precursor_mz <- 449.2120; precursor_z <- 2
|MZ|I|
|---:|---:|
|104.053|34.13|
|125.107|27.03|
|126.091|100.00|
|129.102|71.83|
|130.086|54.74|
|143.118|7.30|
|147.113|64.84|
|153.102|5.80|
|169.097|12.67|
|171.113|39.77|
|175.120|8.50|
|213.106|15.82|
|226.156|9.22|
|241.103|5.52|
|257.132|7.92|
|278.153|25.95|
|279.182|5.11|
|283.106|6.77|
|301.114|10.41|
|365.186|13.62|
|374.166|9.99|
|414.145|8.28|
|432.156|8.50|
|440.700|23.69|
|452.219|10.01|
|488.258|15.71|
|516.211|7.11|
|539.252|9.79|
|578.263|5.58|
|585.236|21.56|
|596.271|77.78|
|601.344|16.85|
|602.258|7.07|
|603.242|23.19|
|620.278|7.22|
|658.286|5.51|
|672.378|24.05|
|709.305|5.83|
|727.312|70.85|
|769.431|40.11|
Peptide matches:
#1 [Acetyl]-KMGSSSMK	99%
Theoretical neutral mass: 896.4096 Da | Share of listed intensity explained: 60% | Backbone bonds with an ion: 7 of 7 | Protein: Bile salt-activated lipase (CEL, P19835) | Protein positions: 524-531
Explained peaks: 147.113 -> y1, 278.153 -> y2, 365.186 -> y3, 452.219 -> y4, 539.252 -> y5, 596.271 -> y6, 727.312 -> y7, 171.113 -> b1, 129.102 -> y1-18, 130.086 -> y1-17, 578.263 -> y6-18, 709.305 -> y7-18, 516.211 -> b5-17, 602.258 -> b6-18, 603.242 -> b6-17, 143.118 -> a1, 440.700 -> prec-17^2, 104.053 -> immonium M

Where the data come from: organism=Homo sapiens. The digesting enzyme was trypsin. Fragmentation was done with HCD.